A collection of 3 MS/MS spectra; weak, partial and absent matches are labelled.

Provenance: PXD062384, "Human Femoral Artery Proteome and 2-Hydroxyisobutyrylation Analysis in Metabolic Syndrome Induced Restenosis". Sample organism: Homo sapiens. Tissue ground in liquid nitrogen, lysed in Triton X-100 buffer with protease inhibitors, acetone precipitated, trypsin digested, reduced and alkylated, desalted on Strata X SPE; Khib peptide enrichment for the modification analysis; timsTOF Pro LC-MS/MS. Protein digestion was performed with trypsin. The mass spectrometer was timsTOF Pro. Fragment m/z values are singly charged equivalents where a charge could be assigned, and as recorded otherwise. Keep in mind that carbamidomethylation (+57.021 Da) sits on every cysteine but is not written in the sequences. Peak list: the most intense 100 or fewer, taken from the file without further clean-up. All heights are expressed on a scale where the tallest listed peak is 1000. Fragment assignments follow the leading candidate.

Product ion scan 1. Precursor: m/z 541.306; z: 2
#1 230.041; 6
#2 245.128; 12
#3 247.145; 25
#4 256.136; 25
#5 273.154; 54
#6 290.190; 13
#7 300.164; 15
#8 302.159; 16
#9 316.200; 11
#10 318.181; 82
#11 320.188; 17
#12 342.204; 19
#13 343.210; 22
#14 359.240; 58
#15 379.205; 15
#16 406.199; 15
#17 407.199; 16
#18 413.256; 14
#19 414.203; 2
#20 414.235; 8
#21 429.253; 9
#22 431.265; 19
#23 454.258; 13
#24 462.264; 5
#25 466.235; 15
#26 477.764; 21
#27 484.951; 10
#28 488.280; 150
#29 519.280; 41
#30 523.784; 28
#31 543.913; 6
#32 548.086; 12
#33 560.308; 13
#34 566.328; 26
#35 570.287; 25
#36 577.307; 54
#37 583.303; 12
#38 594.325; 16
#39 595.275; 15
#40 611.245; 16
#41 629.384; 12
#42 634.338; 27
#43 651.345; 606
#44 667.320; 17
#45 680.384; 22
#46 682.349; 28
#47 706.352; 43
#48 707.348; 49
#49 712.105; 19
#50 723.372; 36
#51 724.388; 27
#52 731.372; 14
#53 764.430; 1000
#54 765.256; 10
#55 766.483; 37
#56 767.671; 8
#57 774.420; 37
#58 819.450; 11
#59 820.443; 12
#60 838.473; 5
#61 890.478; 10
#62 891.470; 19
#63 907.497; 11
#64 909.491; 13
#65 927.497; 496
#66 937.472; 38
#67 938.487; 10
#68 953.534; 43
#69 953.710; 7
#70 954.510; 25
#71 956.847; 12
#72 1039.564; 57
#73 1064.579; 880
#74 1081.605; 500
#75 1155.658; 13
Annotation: no ion series assigned
Plausible peptides: no reliable match

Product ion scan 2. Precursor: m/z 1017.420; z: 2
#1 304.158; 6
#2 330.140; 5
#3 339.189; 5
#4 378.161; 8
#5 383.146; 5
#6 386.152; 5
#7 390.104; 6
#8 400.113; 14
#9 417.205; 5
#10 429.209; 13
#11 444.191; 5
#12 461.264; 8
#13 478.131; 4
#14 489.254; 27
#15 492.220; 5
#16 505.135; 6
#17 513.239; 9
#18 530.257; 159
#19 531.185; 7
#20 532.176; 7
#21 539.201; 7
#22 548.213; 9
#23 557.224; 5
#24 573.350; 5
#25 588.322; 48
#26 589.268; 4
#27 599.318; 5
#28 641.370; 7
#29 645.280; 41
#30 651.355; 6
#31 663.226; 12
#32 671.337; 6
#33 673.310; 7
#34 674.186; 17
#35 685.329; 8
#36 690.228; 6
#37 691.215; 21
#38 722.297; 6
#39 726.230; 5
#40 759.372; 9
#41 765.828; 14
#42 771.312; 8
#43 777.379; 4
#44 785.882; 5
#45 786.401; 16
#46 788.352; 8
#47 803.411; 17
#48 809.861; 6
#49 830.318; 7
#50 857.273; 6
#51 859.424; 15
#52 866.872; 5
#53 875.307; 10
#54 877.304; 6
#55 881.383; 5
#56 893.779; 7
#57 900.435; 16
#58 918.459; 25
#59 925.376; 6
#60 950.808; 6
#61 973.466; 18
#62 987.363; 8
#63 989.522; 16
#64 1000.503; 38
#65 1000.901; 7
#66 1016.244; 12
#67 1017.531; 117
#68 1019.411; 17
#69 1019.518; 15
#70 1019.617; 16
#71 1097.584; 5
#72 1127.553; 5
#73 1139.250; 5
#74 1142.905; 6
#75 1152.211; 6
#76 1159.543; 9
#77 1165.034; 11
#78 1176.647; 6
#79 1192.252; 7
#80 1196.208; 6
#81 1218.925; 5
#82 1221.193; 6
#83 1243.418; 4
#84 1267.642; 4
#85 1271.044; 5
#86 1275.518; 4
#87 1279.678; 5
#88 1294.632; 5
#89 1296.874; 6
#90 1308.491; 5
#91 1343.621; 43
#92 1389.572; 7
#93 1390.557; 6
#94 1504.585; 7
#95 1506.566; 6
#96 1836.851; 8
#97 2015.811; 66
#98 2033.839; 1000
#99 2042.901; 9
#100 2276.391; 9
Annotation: no ion series assigned
Plausible peptides: unassigned

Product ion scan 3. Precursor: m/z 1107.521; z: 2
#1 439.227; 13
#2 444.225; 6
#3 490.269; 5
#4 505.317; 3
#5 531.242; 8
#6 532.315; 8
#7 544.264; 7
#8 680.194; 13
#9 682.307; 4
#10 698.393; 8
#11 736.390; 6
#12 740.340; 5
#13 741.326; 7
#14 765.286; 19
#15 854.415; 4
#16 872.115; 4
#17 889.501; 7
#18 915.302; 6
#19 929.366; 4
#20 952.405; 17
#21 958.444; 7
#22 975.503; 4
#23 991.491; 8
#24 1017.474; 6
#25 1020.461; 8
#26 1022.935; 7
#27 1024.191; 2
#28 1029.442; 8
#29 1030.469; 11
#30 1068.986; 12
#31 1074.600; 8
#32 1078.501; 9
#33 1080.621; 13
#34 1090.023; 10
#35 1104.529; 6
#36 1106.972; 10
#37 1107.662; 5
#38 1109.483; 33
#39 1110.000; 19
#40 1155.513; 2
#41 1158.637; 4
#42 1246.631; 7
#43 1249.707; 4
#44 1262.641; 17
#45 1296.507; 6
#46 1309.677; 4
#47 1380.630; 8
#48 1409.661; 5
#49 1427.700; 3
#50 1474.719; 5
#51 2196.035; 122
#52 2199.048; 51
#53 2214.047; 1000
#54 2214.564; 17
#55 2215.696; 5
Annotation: no ion series assigned
Plausible peptides: no peptide assigned